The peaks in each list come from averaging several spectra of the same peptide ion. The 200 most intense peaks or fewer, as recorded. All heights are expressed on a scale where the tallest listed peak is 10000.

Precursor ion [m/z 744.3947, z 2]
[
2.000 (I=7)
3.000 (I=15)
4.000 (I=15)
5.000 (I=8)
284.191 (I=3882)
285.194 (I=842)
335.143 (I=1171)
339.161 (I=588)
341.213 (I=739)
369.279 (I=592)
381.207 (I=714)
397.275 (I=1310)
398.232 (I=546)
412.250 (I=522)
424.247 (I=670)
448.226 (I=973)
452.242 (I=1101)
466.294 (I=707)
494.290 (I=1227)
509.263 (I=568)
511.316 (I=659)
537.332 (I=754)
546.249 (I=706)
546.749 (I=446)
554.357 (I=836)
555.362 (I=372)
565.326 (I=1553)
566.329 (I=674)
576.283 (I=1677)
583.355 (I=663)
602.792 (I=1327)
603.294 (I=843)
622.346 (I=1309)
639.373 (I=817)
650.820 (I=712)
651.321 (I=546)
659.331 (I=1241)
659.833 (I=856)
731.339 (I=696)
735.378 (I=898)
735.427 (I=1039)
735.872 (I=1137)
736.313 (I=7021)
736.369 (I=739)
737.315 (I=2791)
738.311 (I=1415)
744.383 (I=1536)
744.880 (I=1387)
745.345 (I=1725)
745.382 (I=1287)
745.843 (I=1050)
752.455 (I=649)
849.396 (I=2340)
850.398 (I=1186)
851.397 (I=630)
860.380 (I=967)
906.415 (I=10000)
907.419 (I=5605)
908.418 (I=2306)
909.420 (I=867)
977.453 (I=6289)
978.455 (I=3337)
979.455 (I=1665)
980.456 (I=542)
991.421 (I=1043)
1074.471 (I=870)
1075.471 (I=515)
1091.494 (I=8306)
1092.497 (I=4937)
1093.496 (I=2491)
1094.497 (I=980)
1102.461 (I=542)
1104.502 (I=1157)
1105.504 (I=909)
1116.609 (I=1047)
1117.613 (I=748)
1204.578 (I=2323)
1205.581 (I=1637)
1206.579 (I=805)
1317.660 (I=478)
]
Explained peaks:
335.143: y2
448.226: y3
576.283: y4
736.313: y5
849.396: y6
906.415: y7
977.453: y8
1091.494: y9
546.249: y9++
1204.578: y10
602.792: y10++
1317.660: y11
659.331: y11++
284.191: b3
397.275: b4
511.316: b5
639.373: b7
752.455: b8
1074.471: y9-NH3
650.820: y11-NH3++
494.290: b5-NH3
565.326: b6-NH3
622.346: b7-NH3
735.427: b8-NH3
369.279: a4
735.378: precursor-H2O++
735.872: precursor-NH3++
744.383: precursor++
341.213: internal-LLN
412.250: internal-LLNA
285.194: b3 M+1
546.749: y9++ M+1
566.329: b6-NH3 M+1
603.294: y10++ M+1
651.321: y11-NH3++ M+1
659.833: y11++ M+1
736.369: precursor-NH3++ M+1
737.315: y5 M+1
738.311: y5 M+2
744.880: precursor++ M+1
745.382: precursor++ M+2
850.398: y6 M+1
851.397: y6 M+2
907.419: y7 M+1
908.418: y7 M+2
909.420: y7 M+3
978.455: y8 M+1
979.455: y8 M+2
980.456: y8 M+3
1075.471: y9-NH3 M+1
1092.497: y9 M+1
1093.496: y9 M+2
1094.497: y9 M+3
1205.581: y10 M+1
1206.579: y10 M+2
Candidates, best first: {"GILLNAGIC(+57.02)QLC(+57.02)R": "secure"}
PTMs: carbamidomethylation on C9 and carbamidomethylation on C12
Backbone bonds with an ion: 10 of 12
Residues whose order the peaks leave open: G1-I2, C12-R13

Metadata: Taxonomy: Zea mays. Fragmentation technique: CID.